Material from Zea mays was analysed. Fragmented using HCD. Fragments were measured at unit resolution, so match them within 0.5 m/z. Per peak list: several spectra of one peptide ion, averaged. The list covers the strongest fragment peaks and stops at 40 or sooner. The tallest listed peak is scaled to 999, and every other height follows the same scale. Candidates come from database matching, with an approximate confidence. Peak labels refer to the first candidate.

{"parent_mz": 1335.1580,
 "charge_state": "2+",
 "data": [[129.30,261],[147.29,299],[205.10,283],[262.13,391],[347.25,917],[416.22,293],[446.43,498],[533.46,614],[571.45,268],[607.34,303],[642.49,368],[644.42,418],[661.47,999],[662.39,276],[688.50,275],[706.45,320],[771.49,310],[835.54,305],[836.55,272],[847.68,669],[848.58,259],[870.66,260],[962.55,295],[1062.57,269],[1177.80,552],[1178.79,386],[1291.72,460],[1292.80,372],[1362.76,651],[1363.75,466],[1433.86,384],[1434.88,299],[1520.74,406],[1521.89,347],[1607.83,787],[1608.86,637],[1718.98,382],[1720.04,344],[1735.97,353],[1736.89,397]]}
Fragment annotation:
- y1 +K, 147.29
- y3 +TV, 347.25
- y4 +V, 446.43
- y5 +S, 533.46
- y6 +Q, 661.47
- y8 +SV, 847.68
- y9 +D, 962.55
- y11 +SQ, 1177.80
- y12 +N, 1291.72
- y13 +A, 1362.76
- y14 +A, 1433.86
- y15 +S, 1520.74
- y16 +S, 1607.83
- y17 +Q, 1735.97
- b7, 706.45
- b8 +E, 835.54
- b10 +VQ, 1062.57
- y1-18, 129.30
- y6-17, 644.42
- b7-18, 688.50
- y6 M+1, 662.39
- y8 M+1, 848.58
- y11 M+1, 1178.79
- y12 M+1, 1292.80
- y13 M+1, 1363.75
- y14 M+1, 1434.88
- y15 M+1, 1521.89
- y16 M+1, 1608.86
- y17 M+1, 1736.89
Peptide: LLM[Oxidation]GGFAEVQSSAANSQDSVQSVTVK (firm, 99%)
PTMs: oxidation on M3; Matched intensity: 79%